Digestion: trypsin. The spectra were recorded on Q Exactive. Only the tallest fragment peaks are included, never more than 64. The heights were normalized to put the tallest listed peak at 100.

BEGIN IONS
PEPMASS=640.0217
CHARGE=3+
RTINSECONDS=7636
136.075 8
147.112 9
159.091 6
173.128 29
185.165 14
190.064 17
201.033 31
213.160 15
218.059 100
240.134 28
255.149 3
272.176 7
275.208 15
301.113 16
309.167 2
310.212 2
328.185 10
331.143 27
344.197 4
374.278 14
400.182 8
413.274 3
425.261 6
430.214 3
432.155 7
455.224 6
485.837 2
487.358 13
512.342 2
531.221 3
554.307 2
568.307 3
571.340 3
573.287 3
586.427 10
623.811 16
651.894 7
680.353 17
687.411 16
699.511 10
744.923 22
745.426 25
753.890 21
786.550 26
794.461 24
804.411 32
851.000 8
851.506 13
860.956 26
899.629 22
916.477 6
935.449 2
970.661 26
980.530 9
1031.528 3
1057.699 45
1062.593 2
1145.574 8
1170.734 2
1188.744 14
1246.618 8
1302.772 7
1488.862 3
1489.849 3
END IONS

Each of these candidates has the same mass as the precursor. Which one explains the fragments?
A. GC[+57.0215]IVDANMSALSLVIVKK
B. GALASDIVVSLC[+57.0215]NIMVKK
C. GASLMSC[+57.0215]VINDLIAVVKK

Answer: A
Matched b and y ions stand at 22 for A, 3 for B and 3 for C.

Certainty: 0.99
Fragment assignments:
  218.06 b2
  1057.70 y10
  331.14 b3
  786.55 y7
  970.66 y9
  745.43 y14²⁺+i
  794.46 y15²⁺
  899.63 y8
  744.92 y14²⁺
  190.06 a2
  687.41 y13²⁺
  301.11 internal DAN
  275.21 y2
  213.16 internal IV
  1188.74 y11
  185.17 internal IV-CO
  374.28 y3
  487.36 y4
  851.51 y16²⁺+i
  586.43 y5
  699.51 y6
  328.19 internal IVD
  147.11 y1
  851.00 y16²⁺
  400.18 internal VDAN
  432.16 internal DANM
  651.89 y12²⁺
  1302.77 y12
  413.27 internal LSLV
  430.21 b4
  1488.86 y14
  1170.73 y11-H2O
  485.84 y9²⁺
Further peaks fit a co-eluting peptide: SLLTFLTNDSKFELHR (3+), giving y3 425.26, y4 554.31, y8 1031.53, y9 1145.57, y10 1246.62